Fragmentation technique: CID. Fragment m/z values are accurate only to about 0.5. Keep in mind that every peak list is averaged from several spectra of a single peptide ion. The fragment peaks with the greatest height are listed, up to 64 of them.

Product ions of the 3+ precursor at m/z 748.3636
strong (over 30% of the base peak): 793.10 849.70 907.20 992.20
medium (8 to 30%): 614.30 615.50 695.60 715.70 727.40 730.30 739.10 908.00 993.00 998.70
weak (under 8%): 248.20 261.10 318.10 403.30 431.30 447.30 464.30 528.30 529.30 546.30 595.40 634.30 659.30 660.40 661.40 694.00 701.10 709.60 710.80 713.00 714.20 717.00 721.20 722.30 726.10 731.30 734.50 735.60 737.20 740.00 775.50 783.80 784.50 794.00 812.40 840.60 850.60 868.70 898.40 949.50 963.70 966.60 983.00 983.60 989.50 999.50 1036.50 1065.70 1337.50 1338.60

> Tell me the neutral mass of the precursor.
M = (m/z − 1.00728) × 3 = 2242.069 Da.

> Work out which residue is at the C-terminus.
K, lysine.

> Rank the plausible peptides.
LM[Oxidation]GLDLPSGGHLSHGYQTDTK
Match confidence: 99%
Other contenders: none

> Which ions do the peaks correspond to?
248.20 y2, 261.10 b2, 318.10 b3, 431.30 b4, 464.30 y4, 528.30 b5-H2O, 546.30 b5, 659.30 b6, 660.40 b6 M+1, 701.10 y13(2+), 793.10 y15(2+), 812.40 y7, 849.70 y16(2+), 907.20 y17(2+), 949.50 y8, 963.70 y18(2+), 992.20 y19(2+), 998.70 b19(2+), 1036.50 y9, 1065.70 y20(2+)

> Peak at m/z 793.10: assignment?
The m/z 793.10 peak is y15(2+), meaning the last 15 residues (PSGGHLSHGYQTDTK), charge 2+.